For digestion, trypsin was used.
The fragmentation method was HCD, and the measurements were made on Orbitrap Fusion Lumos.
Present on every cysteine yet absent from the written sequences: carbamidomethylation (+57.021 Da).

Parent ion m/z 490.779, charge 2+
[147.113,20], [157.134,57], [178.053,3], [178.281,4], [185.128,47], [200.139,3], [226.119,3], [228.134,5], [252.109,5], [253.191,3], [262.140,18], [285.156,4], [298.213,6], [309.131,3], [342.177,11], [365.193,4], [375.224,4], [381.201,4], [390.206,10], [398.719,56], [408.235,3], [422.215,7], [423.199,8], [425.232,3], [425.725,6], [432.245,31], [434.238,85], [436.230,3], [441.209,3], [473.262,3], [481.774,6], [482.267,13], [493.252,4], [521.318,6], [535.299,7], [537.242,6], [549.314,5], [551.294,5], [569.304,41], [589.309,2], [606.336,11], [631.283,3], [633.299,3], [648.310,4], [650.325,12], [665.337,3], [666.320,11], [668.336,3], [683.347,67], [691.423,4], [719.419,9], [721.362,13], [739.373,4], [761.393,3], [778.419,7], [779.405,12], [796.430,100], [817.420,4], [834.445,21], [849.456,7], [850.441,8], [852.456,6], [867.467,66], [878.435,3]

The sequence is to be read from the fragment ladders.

The precursor sits at m/z 490.779 with charge 2+, so the neutral mass is 979.543 Da.

With water plus a proton (19.018) as the starting point, the y ladder from the C-terminus reads:
y1 147.113: +128.095 = K
y2 262.140: +115.027 = D
y3 375.224: +113.084 = L/I
y4 432.245: +57.021 = G
y5 569.304: +137.059 = H
y6 683.347: +114.043 = N
y7 796.430: +113.083 = L/I
y8 867.467: +71.037 = A
Last y ion to whole peptide (MH+): 113.08 = L/I

The b ladder begins at 1.007 (a proton) and is read from the N-terminus:
b2 185.128: +184.121 = possibly A + L/I (order not shown)
b3 298.213: +113.085 = L/I
b5 549.314: +251.101 = possibly H + N (order not shown)
b6 606.336: +57.022 = G
b7 719.419: +113.083 = L/I
b8 834.445: +115.026 = D
How far from the last b ion to MH+ minus water? 128.10 = K

Sequence matched: LALNHGLDK (theoretical mass 979.545 Da). Note that the steps do not separate L from I.

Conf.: almost certain
Annotation:
y1	147.113
y2	262.140
y3	375.224
y4	432.245
y5	569.304
y5²⁺	285.156
y6	683.347
y6²⁺	342.177
y7	796.430
y7²⁺	398.719
y8	867.467
y8²⁺	434.238
b2	185.128
b3	298.213
b5	549.314
b6	606.336
b7	719.419
b8	834.445
y5-H2O	551.294
y6-H2O	665.337
y6-NH3	666.320
y7-H2O	778.419
y7-NH3	779.405
y7-NH3²⁺	390.206
y8-H2O	849.456
y8-NH3	850.441
y8-H2O²⁺	425.232
y8-NH3²⁺	425.725
b6-NH3	589.309
b8-NH3	817.420
a2	157.134
a5	521.318
a7	691.423
precursor-H2O²⁺	481.774
precursor-NH3²⁺	482.267
int. LN-CO	200.139
int. LN	228.134
int. NH	252.109
int. NHG	309.131
int. LNH	365.193
int. LNHG	422.215
int. HGLD	423.199
int. ALNH	436.230